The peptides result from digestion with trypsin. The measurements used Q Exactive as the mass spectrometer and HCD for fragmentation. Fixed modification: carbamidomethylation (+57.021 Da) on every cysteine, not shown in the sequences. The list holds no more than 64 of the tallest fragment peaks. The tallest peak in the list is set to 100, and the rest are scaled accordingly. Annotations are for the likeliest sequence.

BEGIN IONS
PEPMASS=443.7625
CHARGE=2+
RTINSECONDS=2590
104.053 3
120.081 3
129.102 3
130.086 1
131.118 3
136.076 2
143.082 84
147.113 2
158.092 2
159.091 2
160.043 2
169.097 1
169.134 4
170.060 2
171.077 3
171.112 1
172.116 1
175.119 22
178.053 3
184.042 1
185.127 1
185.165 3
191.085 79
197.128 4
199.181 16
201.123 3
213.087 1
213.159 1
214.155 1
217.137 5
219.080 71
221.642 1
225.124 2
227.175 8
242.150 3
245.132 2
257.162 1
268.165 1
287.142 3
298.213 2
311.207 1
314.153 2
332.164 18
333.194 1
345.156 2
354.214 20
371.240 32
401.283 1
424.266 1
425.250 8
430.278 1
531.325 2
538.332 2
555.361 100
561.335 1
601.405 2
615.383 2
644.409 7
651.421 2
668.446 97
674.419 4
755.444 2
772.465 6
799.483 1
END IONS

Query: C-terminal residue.
The residue is arginine (R).

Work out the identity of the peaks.
175.119 (y1 +R); 371.240 (y3 +PV); 221.642 (y4^2+ +A); 555.361 (y5 +L); 668.446 (y6 +L); 799.483 (y7 +M); 219.080 (b2 +SM); 332.164 (b3 +L); 158.092 (y1-NH3); 257.162 (y2-NH3); 354.214 (y3-NH3); 424.266 (y4-H2O); 425.250 (y4-NH3); 538.332 (y5-NH3); 651.421 (y6-NH3); 314.153 (b3-H2O); 191.085 (a2); 169.097 (internal AP); 169.134 (internal PV-CO); 185.127 (internal LA); 197.128 (internal PV); 199.181 (internal LL-CO); 217.137 (internal ML-CO); 227.175 (internal LL); 245.132 (internal ML); 268.165 (internal APV); 298.213 (internal LLA); 104.053 (imm M)

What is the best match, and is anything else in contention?
SMLLAPVR - 0.99
Further peaks fit a co-eluting peptide: LQLTAALR, 2+, precursor 443.28. Ions: 242.150 (b2); 430.278 (y4); 531.325 (y5); 644.409 (y6); 772.465 (y7)